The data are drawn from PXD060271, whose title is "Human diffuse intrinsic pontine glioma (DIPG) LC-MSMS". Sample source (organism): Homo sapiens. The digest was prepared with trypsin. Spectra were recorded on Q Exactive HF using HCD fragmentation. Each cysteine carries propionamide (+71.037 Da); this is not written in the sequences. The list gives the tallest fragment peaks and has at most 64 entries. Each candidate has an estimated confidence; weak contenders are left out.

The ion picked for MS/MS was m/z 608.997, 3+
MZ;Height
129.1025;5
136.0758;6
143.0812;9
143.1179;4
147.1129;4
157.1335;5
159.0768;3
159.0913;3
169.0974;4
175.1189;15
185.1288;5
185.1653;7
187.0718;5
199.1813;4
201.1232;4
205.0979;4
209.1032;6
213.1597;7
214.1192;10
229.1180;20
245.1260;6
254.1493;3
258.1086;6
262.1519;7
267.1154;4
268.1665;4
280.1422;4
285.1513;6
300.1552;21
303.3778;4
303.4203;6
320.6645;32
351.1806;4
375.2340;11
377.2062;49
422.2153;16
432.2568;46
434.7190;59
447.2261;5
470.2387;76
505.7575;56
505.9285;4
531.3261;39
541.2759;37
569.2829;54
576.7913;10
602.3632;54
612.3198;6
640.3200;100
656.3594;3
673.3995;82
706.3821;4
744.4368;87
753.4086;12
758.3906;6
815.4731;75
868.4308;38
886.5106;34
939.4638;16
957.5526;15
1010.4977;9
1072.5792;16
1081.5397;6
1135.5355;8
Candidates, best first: {"HAAAAFALDAAAAAAVGLSR": "high, 99%"}
Formula: C80H129N25O24 | Calculated mass: 1823.9642 Da | Backbone bonds with an ion: 18 of 19 | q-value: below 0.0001 | From protein: Putative RNA-binding protein 15B (RBM15B, Q8NDT2) | Taxon: Homo sapiens | Stretches of unproven order: H1-A2
Peaks accounted for: 143.0812 -> int AA | 157.1335 -> int AL-CO | 159.0768 -> int DA-CO | 175.1189 -> y1 | 185.1288 -> int AL | 187.0718 -> int DA | 201.1232 -> int LS | 209.1032 -> b2 | 214.1192 -> int AAA | 229.1180 -> int LD | 245.1260 -> y2-NH3 | 258.1086 -> int DAA | 262.1519 -> y2 | 280.1422 -> b3 | 300.1552 -> int ALD | 320.6645 -> b7 2+ | 351.1806 -> b4 | 375.2340 -> y3 | 377.2062 -> b8 2+ | 422.2153 -> b5 | 432.2568 -> y4 | 434.7190 -> b9 2+ | 447.2261 -> int FALD | 470.2387 -> b10 2+ | 505.7575 -> b11 2+ | 531.3261 -> y5 | 541.2759 -> b12 2+ | 569.2829 -> b6 | 576.7913 -> b13 2+ | 602.3632 -> y6 | 640.3200 -> b7 | 673.3995 -> y7 | 744.4368 -> y8 | 753.4086 -> b8 | 815.4731 -> y9 | 868.4308 -> b9 | 886.5106 -> y10 | 939.4638 -> b10 | 957.5526 -> y11 | 1010.4977 -> b11 | 1072.5792 -> y12 | 1081.5397 -> b12